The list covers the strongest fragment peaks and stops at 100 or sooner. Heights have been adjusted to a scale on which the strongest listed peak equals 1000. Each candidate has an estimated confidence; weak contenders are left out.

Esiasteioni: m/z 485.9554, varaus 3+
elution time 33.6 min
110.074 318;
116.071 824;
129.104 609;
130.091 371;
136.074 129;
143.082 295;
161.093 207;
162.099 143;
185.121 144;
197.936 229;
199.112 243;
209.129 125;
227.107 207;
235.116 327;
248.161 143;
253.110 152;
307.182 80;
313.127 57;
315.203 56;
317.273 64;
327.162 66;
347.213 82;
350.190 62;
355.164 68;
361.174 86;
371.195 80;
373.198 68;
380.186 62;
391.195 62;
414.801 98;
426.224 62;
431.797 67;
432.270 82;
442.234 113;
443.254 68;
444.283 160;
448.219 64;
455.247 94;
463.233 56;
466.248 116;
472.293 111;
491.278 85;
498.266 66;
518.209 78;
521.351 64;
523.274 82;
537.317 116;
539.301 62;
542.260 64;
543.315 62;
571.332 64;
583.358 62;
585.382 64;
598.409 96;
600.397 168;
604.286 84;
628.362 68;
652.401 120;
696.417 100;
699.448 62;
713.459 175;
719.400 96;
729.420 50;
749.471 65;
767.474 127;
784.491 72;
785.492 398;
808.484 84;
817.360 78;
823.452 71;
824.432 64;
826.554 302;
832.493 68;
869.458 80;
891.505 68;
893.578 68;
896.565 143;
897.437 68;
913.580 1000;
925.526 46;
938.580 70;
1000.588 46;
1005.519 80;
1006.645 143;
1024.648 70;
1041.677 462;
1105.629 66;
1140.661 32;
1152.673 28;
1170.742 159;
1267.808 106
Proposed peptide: STPEKSLLRPLSK
Confidence in the match: secure
Alternative assignments: n/a
PTMs: none
Elemental formula: C64H114N18O20
Mass error: -0.9 ppm
Bond coverage: 6 of 12
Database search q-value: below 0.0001
From protein: Large ribosomal subunit protein uL2 (rplB, Q8NT05)
Location: 27-39
Protein's organism: Corynebacterium glutamicum
Precursor neutral mass: 1454.844 Da
Residues the ladder does not order: S1-P3, L8-R9, P10-K13
Fragment ions: 161.093 is a2+; 442.234 is internal PEKS; 444.283 is y4+; 521.351 is y9++; 583.358 is y5-NH3+; 713.459 is y6+; 826.554 is y7+; 896.565 is y8-NH3+; 913.580 is y8+; 1024.648 is y9-NH3+; 1041.677 is y9+; 1170.742 is y10+

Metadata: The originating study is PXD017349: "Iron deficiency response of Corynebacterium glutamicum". The sample was prepared from Corynebacterium glutamicum ATCC 13032. Recorded for this sample: strain: ATCC 13032; genotype: wild type; material: cells; medium: glucose minimal medium; time: late exponential phase; treatment: regular iron; dose: 36 µM iron. Enzyme: trypsin. The mass spectrometer used for acquisition was TripleTOF 6600.